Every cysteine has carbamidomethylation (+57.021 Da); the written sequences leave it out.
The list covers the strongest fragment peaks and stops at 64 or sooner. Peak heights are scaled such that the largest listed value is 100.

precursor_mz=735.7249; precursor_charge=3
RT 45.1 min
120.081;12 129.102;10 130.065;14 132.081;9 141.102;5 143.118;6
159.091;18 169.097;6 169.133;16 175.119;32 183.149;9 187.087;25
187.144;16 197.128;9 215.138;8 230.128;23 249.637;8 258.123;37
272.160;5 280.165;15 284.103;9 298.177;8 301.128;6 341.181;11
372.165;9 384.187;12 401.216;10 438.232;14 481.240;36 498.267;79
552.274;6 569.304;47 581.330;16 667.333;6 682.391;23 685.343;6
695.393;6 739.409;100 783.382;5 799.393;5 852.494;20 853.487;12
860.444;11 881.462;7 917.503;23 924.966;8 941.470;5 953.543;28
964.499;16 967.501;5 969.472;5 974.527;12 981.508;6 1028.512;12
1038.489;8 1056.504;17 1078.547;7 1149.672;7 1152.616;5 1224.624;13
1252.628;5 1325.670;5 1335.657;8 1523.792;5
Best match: AWNPGRTWSPVTIGIAPPER (prob. 99%)
Modified residues: none; Elemental formula: C101H153N29O27; Calculated monoisotopic mass: 2204.1491 Da
Fragment ions: 739.409 y7 | 498.267 y4 | 569.304 y5 | 258.123 b2 | 481.240 y4-NH3 | 175.119 y1 | 953.543 y9 | 230.128 a2 | 917.503 y17++ | 682.391 y6 | 852.494 y8 | 159.091 immonium W | 1056.504 b9 | 187.144 internal-TI-CO | 169.133 internal-PV-CO | 280.165 internal-PVT-H2O | 1224.624 a11 | 1028.512 a9 | 974.527 y18++ | 384.187 y3-NH3 | 401.216 y3 | 372.165 b3 | 197.128 internal-PV | 215.138 internal-TI | 249.637 y4++ | 298.177 internal-PVT | 1038.489 b9-H2O | 1335.657 b12-H2O | 1149.672 y11 | 169.097 internal-AP | 301.128 internal-WN | 685.343 internal-PGRTWS | 552.274 y5-NH3 | 969.472 b8 | 1252.628 b11 | 941.470 a8 | 272.160 internal-TIG | 141.102 internal-AP-CO | 783.382 b7 | 1523.792 b14

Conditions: Conditions of this sample: run type: standard. Ion dissociation was performed by HCD. Sample: chemically synthesised peptides.